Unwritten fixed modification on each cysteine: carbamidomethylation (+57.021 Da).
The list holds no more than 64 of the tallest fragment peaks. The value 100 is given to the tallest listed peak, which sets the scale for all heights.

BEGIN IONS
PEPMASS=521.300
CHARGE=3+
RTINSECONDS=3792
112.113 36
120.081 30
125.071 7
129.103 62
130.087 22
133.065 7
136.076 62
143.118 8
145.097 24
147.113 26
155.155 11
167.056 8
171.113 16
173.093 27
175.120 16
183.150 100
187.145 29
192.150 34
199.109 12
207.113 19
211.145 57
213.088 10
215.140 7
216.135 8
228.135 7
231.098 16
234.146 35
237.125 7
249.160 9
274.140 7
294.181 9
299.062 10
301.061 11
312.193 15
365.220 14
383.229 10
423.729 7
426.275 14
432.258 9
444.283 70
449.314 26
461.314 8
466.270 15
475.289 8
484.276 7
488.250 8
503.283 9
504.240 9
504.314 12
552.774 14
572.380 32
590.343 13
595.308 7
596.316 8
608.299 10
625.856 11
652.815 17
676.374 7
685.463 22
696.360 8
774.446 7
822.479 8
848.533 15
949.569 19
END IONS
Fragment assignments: a1 112.113 | y1-H2O 129.103 | y1-NH3 130.087 | Imm-Y 136.076 | AT-CO internal 145.097 | y1 147.113 | AT internal 173.093 | a2 183.150 | b2 211.145 | TE-H2O internal 213.088 | y2-H2O 216.135 | TE internal 231.098 | y2 234.146 | TAT internal 274.140 | b3-H2O 294.181 | b3 312.193 | b4-H2O 365.220 | b4 383.229 | y4-H2O 426.275 | y4 444.283 | b5-H2O 466.270 | y8(2+) 475.289 | b5 484.276 | y5 572.380 | y10(2+) 590.343 | b6-H2O 595.308 | y11(2+) 625.856 | y12(2+) 676.374 | y6 685.463 | b7-H2O 696.360 | y7 848.533 | y8 949.569
Possible sequences:
- [Delta:H(2)C(2)]-LATATETYIKPISK (confidence 90%)
Monoisotopic mass: 1560.8763 Da | Explained intensity: 66% | Cleavages seen: 11 of 13 | Residues the ladder does not order: L1-A2, P11-I12

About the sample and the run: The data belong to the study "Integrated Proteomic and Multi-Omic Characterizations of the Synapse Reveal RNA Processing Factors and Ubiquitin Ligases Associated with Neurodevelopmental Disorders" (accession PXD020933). The study covers Homo sapiens and Mus musculus. The sample: material: cortex; genotype: wild type; treatment: immunoprecipitation with anti-CUL3; time: adult; extract: immunoprecipitate. The peptides result from digestion with trypsin. Which instrument and fragmentation? Q Exactive and HCD.